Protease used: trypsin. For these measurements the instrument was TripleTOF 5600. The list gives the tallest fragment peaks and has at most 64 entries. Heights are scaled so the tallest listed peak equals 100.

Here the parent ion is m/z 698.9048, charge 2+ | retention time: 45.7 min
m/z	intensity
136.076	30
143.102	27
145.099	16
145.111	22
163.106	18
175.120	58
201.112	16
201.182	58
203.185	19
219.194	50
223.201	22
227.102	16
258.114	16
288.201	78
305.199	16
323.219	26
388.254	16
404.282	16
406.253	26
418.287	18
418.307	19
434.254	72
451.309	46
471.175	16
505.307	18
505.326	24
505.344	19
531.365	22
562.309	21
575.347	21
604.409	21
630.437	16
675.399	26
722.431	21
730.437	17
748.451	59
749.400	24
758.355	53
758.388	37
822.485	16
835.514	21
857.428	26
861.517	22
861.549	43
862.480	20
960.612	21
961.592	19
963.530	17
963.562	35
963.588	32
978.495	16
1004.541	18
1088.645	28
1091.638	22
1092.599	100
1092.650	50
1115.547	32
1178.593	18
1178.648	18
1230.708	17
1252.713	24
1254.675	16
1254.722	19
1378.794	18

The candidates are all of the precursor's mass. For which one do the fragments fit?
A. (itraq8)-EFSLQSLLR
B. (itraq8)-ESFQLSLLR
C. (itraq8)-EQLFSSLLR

Best fit: C

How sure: confident
Labelled peaks:
175.120 → y1
288.201 → y2
406.253 → a1
434.254 → b1
562.309 → b2
575.347 → y5
675.399 → b3
722.431 → y6
835.514 → y7
963.562 → y8
1092.599 → b7-NH3